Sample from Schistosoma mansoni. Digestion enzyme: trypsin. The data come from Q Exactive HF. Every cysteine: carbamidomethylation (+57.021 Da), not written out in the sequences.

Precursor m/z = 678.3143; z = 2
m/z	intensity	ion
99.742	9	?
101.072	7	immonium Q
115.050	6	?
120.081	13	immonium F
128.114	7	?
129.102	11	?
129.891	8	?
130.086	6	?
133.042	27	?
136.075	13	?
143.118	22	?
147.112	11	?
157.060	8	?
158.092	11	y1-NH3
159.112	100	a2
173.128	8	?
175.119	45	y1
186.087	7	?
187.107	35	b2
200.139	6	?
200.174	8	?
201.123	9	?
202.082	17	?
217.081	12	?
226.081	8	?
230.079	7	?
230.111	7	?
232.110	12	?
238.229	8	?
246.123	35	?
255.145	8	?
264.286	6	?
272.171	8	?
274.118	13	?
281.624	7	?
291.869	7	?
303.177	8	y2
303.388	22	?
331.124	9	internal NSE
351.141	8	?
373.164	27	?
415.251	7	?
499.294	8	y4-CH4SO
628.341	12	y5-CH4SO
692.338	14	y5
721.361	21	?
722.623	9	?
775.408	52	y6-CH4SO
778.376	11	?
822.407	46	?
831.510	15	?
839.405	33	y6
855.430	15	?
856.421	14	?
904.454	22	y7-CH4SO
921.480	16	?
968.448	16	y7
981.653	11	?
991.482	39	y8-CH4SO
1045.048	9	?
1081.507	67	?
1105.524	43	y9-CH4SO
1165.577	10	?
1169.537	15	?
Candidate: SVNSEFEM[+15.9949]LQR
Conf.: good
Alternatives: none found
Mods: oxidation on M8 | Monoisotopic mass: 1354.6187 Da | Mass error: -3.4 ppm | Explained intensity: 42% | Backbone bonds with an ion: 6 of 10 | Protein: dihydropyrimidinase (A0A3Q0KI64) | Organism: Schistosoma mansoni | Observed mass: 1354.614 Da | Stretches of unproven order: S1-V2, N3-S4, E7-L9
Probably mixed in: SWCVTGQTYPR (2+), giving y2 272.17, b2 274.12, y6 721.36, y7 822.41, y8 921.48, y9 1081.51